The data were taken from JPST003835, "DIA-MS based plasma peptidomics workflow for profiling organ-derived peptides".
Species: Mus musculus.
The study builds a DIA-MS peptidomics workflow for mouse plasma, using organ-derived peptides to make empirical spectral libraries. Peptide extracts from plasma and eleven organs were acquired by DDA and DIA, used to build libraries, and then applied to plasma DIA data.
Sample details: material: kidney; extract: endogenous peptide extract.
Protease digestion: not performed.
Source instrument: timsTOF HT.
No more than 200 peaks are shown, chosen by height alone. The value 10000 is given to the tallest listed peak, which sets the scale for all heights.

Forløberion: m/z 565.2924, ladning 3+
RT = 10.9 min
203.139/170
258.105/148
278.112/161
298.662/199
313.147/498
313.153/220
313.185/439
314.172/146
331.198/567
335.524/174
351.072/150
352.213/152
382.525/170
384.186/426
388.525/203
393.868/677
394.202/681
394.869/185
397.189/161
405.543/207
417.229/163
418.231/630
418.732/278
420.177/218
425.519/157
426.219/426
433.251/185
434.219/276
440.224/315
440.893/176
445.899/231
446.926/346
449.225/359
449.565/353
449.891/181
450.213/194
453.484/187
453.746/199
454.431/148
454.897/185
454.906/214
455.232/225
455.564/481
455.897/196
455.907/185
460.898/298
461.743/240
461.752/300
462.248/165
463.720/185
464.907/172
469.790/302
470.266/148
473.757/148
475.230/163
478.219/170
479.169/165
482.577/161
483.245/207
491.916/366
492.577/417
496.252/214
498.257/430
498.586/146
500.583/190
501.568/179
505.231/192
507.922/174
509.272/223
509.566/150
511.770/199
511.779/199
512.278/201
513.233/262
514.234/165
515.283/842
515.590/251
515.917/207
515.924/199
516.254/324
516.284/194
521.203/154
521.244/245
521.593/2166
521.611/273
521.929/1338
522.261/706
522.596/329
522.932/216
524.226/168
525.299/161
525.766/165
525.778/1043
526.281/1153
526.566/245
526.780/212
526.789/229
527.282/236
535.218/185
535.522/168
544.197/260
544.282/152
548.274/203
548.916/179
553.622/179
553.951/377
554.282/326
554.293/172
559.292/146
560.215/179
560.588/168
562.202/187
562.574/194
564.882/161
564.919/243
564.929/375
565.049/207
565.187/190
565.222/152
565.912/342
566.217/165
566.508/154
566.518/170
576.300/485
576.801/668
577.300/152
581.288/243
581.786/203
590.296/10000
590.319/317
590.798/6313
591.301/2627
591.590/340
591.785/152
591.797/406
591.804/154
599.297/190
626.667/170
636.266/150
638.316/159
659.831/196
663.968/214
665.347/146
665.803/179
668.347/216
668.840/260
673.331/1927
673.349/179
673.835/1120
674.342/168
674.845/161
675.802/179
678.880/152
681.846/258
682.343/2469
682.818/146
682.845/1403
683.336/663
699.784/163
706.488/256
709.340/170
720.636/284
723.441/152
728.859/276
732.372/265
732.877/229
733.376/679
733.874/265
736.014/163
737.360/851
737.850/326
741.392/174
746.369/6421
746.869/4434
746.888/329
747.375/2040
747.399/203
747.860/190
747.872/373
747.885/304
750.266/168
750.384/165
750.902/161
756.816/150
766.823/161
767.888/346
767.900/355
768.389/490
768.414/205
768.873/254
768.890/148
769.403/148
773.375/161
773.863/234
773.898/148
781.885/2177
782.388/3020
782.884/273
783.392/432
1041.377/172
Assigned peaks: y2 at 203.139; b5++ at 298.662; int. PSQ at 313.153; y3-H2O at 313.185; y3-NH3 at 314.172; y3 at 331.198; int. PASQ at 384.186; y4 at 418.231; int. PRDA at 440.224; b9++ at 461.743; b9++ iso1 at 462.248; y5-NH3 at 498.257; int. PASQE at 513.233; int. PASQE iso1 at 514.234; y5 at 515.283; b4 at 525.299; b10++ at 525.778; b10++ iso1 at 526.281; b10++ iso2 at 526.780; b10++ iso3 at 527.282; precursor-H2O+++ at 559.292; b11-H2O++ at 581.288; b11-H2O++ iso1 at 581.786; b11++ at 590.296; b11++ iso1 at 590.798; b11++ iso2 at 591.301; b13-H2O++ at 673.331; b13-H2O++ iso1 at 673.835; b13-H2O++ iso2 at 674.342; b13-H2O++ iso3 at 674.845; b13++ at 682.343; b13++ iso1 at 682.845; b14-H2O++ at 737.360; b14-NH3++ at 737.850; b14++ at 746.369; b14++ iso1 at 746.869; b14++ iso2 at 747.375; b7-NH3 at 747.399; b14++ iso3 at 747.872; b15-NH3++ at 773.375; b15++ at 781.885; b15++ iso1 at 782.388; b15++ iso2 at 782.884; b15++ iso3 at 783.392
Possible peptides:
* RPRDAAPASQEPSQAL | 99%
PTMs: none | Precursor mass error: +0.6 ppm | Matched intensity: 58% | Taxon: Mus musculus | Measured neutral mass: 1692.855 Da | Residues the ladder does not order: R1-D4, A6-S9